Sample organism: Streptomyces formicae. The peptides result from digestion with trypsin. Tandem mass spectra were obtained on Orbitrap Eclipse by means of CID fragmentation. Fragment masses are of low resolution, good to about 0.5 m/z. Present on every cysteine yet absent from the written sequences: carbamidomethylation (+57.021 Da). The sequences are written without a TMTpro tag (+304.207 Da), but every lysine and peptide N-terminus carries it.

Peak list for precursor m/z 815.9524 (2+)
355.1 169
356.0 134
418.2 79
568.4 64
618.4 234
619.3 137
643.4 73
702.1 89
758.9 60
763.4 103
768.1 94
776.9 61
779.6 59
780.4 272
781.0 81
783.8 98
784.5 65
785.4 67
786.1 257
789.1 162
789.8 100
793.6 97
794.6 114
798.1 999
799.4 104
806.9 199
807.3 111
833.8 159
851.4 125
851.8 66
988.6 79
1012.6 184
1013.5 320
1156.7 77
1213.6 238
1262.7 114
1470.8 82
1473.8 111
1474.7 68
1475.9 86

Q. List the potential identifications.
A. LGPAHGPEAQPPR
ID confidence: secure, 99%

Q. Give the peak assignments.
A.
ion	m/z
y5	568.4
y7	794.6
y8	851.4
y9	988.6
y11	1156.7
y12	1213.6
b1	418.2
b4	643.4
b5	780.4
b10	1262.7
precursor-18(2+)	806.9

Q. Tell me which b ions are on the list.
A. b1, b4, b5 and b10.

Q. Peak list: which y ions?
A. y5, y7, y8, y9, y11 and y12.

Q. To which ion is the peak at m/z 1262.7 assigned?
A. m/z 1262.7 = b10; the first 10 residues (LGPAHGPEAQ), charge 1+.